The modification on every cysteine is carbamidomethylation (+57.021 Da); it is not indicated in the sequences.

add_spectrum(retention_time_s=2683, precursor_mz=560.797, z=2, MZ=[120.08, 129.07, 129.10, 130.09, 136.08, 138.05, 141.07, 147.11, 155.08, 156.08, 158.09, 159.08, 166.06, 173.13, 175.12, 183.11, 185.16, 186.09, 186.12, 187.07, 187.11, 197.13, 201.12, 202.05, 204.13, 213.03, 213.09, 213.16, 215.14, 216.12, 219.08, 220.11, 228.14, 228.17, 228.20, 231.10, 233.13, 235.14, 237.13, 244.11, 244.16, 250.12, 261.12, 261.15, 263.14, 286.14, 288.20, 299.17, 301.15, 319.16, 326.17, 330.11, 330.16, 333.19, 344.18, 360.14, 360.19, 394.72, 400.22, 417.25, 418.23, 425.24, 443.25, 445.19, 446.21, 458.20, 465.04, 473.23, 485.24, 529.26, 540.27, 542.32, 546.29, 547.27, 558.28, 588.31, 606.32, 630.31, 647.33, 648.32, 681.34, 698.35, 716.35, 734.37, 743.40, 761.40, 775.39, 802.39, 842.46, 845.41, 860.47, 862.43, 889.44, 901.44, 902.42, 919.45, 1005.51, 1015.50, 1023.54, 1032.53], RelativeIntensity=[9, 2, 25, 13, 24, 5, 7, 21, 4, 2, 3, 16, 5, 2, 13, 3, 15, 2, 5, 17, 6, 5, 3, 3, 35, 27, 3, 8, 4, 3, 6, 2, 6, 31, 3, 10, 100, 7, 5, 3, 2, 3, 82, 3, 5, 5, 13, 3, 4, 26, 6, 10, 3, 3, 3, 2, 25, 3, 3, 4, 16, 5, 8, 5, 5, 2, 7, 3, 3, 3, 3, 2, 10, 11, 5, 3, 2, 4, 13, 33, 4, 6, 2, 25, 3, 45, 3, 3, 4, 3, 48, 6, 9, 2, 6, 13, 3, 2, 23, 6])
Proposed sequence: PYVLTEVDGK (99%)
PTMs: none
Formula: C51H81N11O17
Intensity explained: 62%
Bond coverage: 9 of 9
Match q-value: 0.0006
Protein's organism: Homo sapiens
Precursor neutral mass: 1119.579 Da
Specificity: one end was not made by the enzyme
Stretches of unproven order: none
Fragment ions: 129.10: y1-H2O, 130.09: y1-NH3, 136.08: imm Y, 147.11: y1, 185.16: VL-CO internal, 186.12: y2-H2O, 187.11: y2-NH3, 197.13: LT-H2O internal, 204.13: y2, 213.09: TE-H2O internal, 213.16: VL internal, 215.14: LT internal, 231.10: TE internal, 233.13: a2, 235.14: YV-CO internal, 261.12: b2, 263.14: YV internal, 301.15: y3-H2O, 319.16: y3, 326.17: LTE-H2O internal, 330.16: TEV internal, 344.18: LTE internal, 360.19: b3, 400.22: y4-H2O, 418.23: y4, 443.25: VLTE internal, 445.19: TEVD internal, 529.26: y5-H2O, 547.27: y5, 630.31: y6-H2O, 648.32: y6, 743.40: y7-H2O, 761.40: y7, 842.46: y8-H2O, 860.47: y8, 1023.54: y9

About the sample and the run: Source species: Homo sapiens. Digestion of the proteins employed trypsin. Fragmentation technique: HCD.